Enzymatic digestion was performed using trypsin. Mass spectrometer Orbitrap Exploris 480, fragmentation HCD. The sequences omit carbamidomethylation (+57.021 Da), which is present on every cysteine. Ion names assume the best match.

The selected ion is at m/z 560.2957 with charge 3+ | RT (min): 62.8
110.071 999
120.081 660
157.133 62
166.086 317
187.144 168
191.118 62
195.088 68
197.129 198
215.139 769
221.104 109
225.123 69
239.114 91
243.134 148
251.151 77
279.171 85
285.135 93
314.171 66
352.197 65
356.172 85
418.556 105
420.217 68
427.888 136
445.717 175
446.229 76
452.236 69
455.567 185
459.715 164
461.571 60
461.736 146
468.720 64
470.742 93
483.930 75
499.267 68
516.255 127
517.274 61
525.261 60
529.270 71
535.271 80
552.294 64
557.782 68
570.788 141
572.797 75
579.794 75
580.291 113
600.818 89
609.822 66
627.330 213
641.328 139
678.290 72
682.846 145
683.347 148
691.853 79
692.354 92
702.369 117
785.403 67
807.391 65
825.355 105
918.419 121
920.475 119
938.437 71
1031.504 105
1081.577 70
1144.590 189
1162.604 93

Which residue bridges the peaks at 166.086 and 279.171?
gap=113.085; residue=leucine or isoleucine (L/I); residue mass=113.084

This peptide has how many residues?
It contains 15 residues.

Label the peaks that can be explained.
y1 +F at 166.09, y2 +L at 279.17, y4 +HT at 517.27, y10 at 1081.58, y11++ +H at 609.82, b2 +EL at 243.13, b3 +A at 314.17, b9++ at 468.72, b10++ +L at 525.26, b11 +L at 1162.60, y4-H2O at 499.27, y11-H2O++ at 600.82, b2-H2O at 225.12, b5-H2O at 580.29, b9-H2O at 918.42, b9-H2O++ at 459.72, b10-H2O at 1031.50, b10-H2O++ at 516.26, b11-H2O at 1144.59, b11-H2O++ at 572.80, b12-H2O++ at 641.33, b13-H2O++ at 691.85, a2 at 215.14, HG internal at 195.09, HT-H2O internal at 221.10, HT internal at 239.11, HL internal at 251.15, FH internal at 285.14, LHT internal at 352.20, AFH internal at 356.17, imm(H) at 110.07, imm(F) at 120.08, b13-H2O++ M+1 at 692.35

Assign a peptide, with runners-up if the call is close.
ELAFHGSGHLLHTLF (prob. 0.99)

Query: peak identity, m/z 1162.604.
Ion b11 is the peak at m/z 1162.604: the first 11 residues (ELAFHGSGHLL), charge 1+.

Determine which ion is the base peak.
The ion imm(H) gives the peak at m/z 110.071; it corresponds to the immonium ion of histidine.

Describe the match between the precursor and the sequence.
Using the theoretical m/z of 560.2949, one obtains an error of +1.5 ppm.

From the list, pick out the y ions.
y1, y2, y4, y10 and y11.